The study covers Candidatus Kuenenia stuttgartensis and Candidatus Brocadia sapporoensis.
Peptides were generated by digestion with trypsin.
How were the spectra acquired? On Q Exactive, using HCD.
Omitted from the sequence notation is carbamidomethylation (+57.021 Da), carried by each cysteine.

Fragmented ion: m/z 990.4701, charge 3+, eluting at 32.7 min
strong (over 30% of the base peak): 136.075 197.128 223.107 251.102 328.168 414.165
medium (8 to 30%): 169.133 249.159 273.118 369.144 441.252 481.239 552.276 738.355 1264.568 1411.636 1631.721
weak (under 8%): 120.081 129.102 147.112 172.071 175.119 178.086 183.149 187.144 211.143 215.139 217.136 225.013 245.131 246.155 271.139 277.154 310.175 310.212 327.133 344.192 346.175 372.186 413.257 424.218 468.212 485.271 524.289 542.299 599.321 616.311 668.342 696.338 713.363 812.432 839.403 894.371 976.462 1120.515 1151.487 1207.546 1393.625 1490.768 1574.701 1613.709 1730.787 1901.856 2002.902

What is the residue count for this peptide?
27 residues long.

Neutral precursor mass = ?
The calculation (m/z − 1.00728) × 3 returns 2968.388 Da.

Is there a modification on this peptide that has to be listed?
None to report.

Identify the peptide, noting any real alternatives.
SYYLPVMLTGNVGYFGSGSHTWAGNYK (prob. 0.99)

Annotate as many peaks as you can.
120.081: imm. F, 129.102: y1-H2O, 136.075: imm. Y, 147.112: y1, 169.133: int PV-CO, 172.071: int GN, 183.149: int LP-CO, 187.144: int LT-CO, 197.128: int PV, 211.143: int LP, 215.139: int LT, 217.136: int ML-CO, 223.107: a2, 245.131: int ML, 249.159: int YL-CO, 251.102: b2, 271.139: int GNV, 273.118: int TGN, 277.154: int YL, 310.175: y2, 310.212: int LPV, 327.133: int YY, 328.168: int PVM, 372.186: int TGNV, 414.165: b3, 424.218: y3, 441.252: int LPVM, 481.239: y4, 542.299: int PVMLT, 552.276: y5, 599.321: int PVMLTG, 738.355: y6, 839.403: y7, 976.462: y8, 1120.515: y10, 1207.546: y11, 1264.568: y12, 1393.625: y13-H2O, 1411.636: y13, 1574.701: y14, 1613.709: y15-H2O, 1631.721: y15, 1730.787: y16, 1901.856: y18, 2002.902: y19

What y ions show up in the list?
y1, y2, y3, y4, y5, y6, y7, y8, y10, y11, y12, y13, y14, y15, y16, y18 and y19.

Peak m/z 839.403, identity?
That's y7 at m/z 839.403, in other words the last 7 residues (TWAGNYK), charge 1+.

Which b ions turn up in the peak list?
b2 and b3.

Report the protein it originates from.
Nitrite oxidoreductase subunit A (narG, Q1PZD8, Kuenenia stuttgartiensis), residues 541 to 567.